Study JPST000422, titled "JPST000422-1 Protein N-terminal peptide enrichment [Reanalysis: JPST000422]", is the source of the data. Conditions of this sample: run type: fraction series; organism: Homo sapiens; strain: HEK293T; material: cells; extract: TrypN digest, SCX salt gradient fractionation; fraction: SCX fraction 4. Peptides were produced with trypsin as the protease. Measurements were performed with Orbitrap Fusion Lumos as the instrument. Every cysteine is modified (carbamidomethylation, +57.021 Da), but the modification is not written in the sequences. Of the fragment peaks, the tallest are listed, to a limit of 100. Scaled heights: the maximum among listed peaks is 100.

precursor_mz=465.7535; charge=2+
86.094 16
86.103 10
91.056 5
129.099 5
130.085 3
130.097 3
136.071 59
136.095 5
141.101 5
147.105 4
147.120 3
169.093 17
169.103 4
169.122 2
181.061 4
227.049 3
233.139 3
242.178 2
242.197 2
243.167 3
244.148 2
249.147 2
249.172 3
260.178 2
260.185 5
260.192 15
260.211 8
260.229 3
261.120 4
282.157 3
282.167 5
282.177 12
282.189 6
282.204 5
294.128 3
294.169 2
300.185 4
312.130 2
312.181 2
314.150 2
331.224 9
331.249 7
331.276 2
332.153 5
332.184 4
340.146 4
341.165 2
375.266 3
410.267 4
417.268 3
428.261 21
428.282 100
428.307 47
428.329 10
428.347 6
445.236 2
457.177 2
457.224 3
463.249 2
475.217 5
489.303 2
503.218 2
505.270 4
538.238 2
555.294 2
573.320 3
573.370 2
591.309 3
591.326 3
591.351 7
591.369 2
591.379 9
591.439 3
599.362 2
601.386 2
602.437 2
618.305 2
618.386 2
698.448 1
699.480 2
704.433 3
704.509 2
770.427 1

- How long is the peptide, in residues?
  Number of residues: 8.

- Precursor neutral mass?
  Mass (neutral) 929.492 Da, computed as (m/z − 1.00728) × 2.

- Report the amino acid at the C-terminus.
  Lysine, i.e. K.

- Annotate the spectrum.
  {"147.105": "y1", "260.192": "y2", "331.224": "y3", "428.282": "y4", "591.351": "y5", "704.433": "y6", "340.146": "b3", "503.218": "b4", "129.099": "y1-H2O", "130.085": "y1-NH3", "243.167": "y2-NH3", "410.267": "y4-H2O", "475.217": "a4", "457.224": "precursor-NH3++", "282.177": "int. PAL", "332.153": "int. YPA", "445.236": "int. LYPA", "86.094": "imm L/I"}

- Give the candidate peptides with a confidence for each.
  [Gln->pyro-Glu]-QDLYPALK [0.99]

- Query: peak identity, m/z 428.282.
  m/z 428.282: y4, the last 4 residues (PALK), charge 1+.

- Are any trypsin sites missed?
  No missed sites.